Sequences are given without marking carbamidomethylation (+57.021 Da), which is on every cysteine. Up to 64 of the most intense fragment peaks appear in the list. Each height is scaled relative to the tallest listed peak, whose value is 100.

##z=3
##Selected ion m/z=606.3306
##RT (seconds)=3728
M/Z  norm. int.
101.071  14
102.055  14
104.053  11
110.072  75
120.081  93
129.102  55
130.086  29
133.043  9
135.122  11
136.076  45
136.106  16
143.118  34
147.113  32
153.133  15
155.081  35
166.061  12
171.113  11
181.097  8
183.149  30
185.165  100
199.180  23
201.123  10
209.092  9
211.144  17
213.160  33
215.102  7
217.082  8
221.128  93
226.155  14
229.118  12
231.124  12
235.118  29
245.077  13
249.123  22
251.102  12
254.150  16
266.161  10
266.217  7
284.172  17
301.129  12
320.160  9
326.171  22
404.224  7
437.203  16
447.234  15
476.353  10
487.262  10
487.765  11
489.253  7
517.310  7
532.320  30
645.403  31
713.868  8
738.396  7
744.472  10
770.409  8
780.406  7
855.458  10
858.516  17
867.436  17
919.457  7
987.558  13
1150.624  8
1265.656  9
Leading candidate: LVEPLDYENVITQRK
Estimated confidence: firm, 99%
Cleavages seen: 10 of 14
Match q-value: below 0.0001
Taxon: Mus musculus
Observed mass: 1815.970 Da
Order not fixed by the main ion series: L1-V2, P4-L5, T12-R14
Fragment matches: {"101.071": "immonium Q", "102.055": "immonium E", "129.102": "y1-H2O+", "130.086": "y1-NH3+", "136.076": "immonium Y", "147.113": "y1+", "185.165": "a2+", "213.160": "b2+", "326.171": "internal VEP", "532.320": "y4+", "645.403": "y5+", "738.396": "y12++", "744.472": "y6+", "858.516": "y7+", "987.558": "y8+", "1150.624": "y9+", "1265.656": "y10+"}

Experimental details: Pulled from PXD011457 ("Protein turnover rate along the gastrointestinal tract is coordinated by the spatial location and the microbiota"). The biological material was derived from Mus musculus. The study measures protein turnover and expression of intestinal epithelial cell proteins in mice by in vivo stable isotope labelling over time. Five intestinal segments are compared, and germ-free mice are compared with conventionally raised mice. The protease used was trypsin. The fragments were produced by HCD.